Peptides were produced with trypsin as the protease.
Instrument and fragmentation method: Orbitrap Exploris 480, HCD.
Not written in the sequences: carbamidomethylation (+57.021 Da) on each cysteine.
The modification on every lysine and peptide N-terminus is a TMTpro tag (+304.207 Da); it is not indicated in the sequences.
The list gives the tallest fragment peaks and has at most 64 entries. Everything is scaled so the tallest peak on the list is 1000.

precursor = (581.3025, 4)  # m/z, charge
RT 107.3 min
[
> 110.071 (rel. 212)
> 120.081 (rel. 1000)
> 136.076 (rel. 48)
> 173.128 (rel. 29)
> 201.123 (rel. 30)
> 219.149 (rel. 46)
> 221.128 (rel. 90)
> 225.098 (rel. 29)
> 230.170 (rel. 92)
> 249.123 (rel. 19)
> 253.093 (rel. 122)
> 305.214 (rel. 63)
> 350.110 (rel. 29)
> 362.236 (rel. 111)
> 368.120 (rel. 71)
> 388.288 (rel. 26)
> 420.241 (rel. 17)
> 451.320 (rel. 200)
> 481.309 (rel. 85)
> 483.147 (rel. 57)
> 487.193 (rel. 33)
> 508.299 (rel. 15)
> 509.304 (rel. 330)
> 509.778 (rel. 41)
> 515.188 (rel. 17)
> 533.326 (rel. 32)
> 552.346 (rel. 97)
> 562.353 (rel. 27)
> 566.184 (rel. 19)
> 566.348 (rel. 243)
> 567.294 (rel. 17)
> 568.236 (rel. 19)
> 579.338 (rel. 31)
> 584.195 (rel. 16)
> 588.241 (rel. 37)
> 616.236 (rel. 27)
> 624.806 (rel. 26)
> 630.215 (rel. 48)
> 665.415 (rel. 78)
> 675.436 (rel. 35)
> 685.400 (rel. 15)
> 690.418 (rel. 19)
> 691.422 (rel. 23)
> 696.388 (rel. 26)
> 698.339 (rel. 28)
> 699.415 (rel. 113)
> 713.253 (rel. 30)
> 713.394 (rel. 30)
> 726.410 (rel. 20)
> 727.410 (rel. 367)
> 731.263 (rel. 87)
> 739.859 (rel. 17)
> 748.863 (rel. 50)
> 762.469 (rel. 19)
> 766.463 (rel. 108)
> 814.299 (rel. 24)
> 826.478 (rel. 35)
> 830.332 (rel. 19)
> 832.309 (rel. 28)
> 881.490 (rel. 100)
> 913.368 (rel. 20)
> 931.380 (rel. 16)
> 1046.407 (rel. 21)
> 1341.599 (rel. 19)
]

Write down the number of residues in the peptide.
15 residues in total.

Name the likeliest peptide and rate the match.
  GFAFVTFDDHDTVDK: 0.99

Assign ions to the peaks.
451.320	y1 +K
566.348	y2 +D
665.415	y3 +V
766.463	y4 +T
881.490	y5 +D
509.778	y6(2+) +H
567.294	y7(2+) +D
624.806	y8(2+) +D
698.339	y9(2+) +F
748.863	y10(2+) +T
362.236	b1 +G
509.304	b2 +F
727.410	b4 +AF
826.478	b5 +V
739.859	y10-H2O(2+)
481.309	a2
552.346	a3
699.415	a4
173.128	int. VT-CO
201.123	int. VT
221.128	int. TF-CO
225.098	int. DH-CO
249.123	int. TF
253.093	int. DH
368.120	int. DDH
483.147	int. DDHD
515.188	int. FDDH
110.071	Imm-H
120.081	Imm-F
305.214	cleaved tag

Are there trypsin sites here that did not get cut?
Zero missed sites.

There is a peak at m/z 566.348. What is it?
m/z 566.348, ion y2, the last 2 residues (DK), charge 1+.